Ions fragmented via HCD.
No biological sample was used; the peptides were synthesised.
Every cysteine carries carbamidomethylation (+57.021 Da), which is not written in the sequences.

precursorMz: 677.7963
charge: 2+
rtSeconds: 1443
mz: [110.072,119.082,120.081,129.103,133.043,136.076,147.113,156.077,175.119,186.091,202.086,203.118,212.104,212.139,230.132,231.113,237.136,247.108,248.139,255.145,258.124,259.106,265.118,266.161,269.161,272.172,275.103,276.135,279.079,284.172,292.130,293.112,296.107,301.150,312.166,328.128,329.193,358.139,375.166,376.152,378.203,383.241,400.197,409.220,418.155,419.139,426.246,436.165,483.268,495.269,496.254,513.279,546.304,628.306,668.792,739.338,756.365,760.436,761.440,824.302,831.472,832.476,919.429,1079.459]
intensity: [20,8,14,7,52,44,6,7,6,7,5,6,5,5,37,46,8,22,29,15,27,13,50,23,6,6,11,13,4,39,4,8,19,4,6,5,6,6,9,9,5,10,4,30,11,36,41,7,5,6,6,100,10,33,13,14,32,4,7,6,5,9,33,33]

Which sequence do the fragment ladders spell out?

The precursor's neutral mass is 1353.578 Da, given m/z 677.7963 and charge 2+.

Reading the y ions from the C-terminus, with water plus a proton (19.018) as the start:
y1 175.119: +156.101 = R
y2 272.172: +97.053 = P
y3 329.193: +57.021 = G
y4 426.246: +97.053 = P
y5 513.279: +87.033 = S
y6 628.306: +115.027 = D
y7 756.365: +128.059 = Q
y8 919.429: +163.064 = Y
y9 1079.459: +160.030 = C(+57.02)
Remainder from the last y ion to MH+: 275.13 = a mass that would fit F + Q, or K + M(+15.99)

b ions in order from the N-terminus, measured from a proton (1.007):
b2 276.135: +275.128 = a mass that would fit F + Q, or K + M(+15.99)
b3 436.165: +160.030 = C(+57.02)

Partial sequence: [275.128]CYQDSPGPR.

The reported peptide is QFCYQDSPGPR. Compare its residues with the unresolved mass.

- QF: calculated 275.127, observed 275.128
The whole peptide comes to 1353.577 Da, against 1353.578 measured.

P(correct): 99%
Matched peaks: y1 = 175.119, y2 = 272.172, y3 = 329.193, y4 = 426.246, y5 = 513.279, y6 = 628.306, y7 = 756.365, y8 = 919.429, y9 = 1079.459, b2 = 276.135, b3 = 436.165, y2-NH3 = 255.145, y3-NH3 = 312.166, y4-NH3 = 409.220, y5-H2O = 495.269, y5-NH3 = 496.254, y7-NH3 = 739.338, b2-H2O = 258.124, b2-NH3 = 259.106, b3-H2O = 418.155, b3-NH3 = 419.139, b6-H2O = 824.302, a2 = 248.139, precursor-H2O²⁺ = 668.792, int. YQ = 292.130, immonium F = 120.081, immonium C(cam) = 133.043, immonium Y = 136.076
Probable co-eluting peptide: EYTQATIYVHK (2+), giving y1 = 147.113, y2 = 284.172, b2 = 293.112, y3 = 383.241, y4 = 546.304, y6 = 760.436, y7 = 831.472